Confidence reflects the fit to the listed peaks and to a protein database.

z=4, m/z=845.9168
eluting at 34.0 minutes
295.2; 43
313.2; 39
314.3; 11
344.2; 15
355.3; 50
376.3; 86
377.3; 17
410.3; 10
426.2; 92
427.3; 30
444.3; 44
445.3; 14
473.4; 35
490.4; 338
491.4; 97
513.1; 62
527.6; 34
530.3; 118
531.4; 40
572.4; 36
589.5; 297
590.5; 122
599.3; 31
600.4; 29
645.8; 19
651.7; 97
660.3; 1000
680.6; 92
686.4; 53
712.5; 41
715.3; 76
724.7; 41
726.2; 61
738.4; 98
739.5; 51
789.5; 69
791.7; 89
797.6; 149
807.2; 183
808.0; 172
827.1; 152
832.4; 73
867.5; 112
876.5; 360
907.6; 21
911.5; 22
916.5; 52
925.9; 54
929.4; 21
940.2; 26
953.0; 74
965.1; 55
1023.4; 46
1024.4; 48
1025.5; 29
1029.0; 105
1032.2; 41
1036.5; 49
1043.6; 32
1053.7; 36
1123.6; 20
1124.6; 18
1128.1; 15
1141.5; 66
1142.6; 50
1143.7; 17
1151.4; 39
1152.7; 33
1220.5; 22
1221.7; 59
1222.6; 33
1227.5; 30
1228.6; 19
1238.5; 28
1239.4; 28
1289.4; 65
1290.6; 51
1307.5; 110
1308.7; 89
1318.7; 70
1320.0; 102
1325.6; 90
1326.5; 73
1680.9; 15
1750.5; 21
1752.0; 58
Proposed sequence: [+229.1629]-NWPS[+79.9663]LEDSSPQEAPSQPPATYSLVNK[+229.1629]
Match confidence: 0.98
Molecular formula: C141[13C]8H229N34[15N]2O51P
Calculated monoisotopic mass: 3379.6379 Da
Precursor error: +0.1 ppm
Bonds covered: 12 of 25
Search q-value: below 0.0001
Stretches of unproven order: P3-E6, P10-Q16, P17-A19, T20-Y21, S22-L23
Assigned peaks:
660.3: y10^2
490.4: y2
589.5: y3
807.2: y13-18^2
827.1: b13-98^2
590.5: y3 M+1
530.3: b2
1307.5: b9-18
1029.0: y17^2
491.4: y2 M+1
1325.6: b9
1308.7: b9-18 M+1
376.3: y1
1326.5: b9 M+1
1318.7: y10
789.5: y5
1036.5: b6
295.2: y3^2
531.4: b2 M+1
1151.4: b7
1053.7: y7
572.4: y3-17
473.4: y2-17
1238.5: b8
1220.5: b8-18
377.3: y1 M+1
344.2: b1

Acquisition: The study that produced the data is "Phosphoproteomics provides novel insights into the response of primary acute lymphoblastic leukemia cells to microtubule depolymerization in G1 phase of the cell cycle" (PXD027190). The sample was prepared from Homo sapiens. The study asks which protein expression and phosphorylation changes follow microtubule depolymerization by vincristine in G1-phase primary acute lymphoblastic leukemia cells. Elutriated G1 cells were treated with vehicle or vincristine for 12 h, with or without palbociclib pretreatment to block death induction, in biological triplicate and measured by TMT-multiplexed phosphoproteomics and total proteomics. Experimental condition: strain: ALL-5 primary acute lymphoblastic leukemia cells; material: cells (G1 phase, elutriated); health: acute lymphoblastic leukemia; medium: Iscove's Modified Dulbecco's Medium with supplements; extract: phosphopeptide enriched (TiO2 and Fe-NTA). The proteins were cleaved with trypsin. The mass spectrometer used for acquisition was Orbitrap Fusion Lumos. Low-resolution MS/MS; allow 0.5 m/z on fragment masses.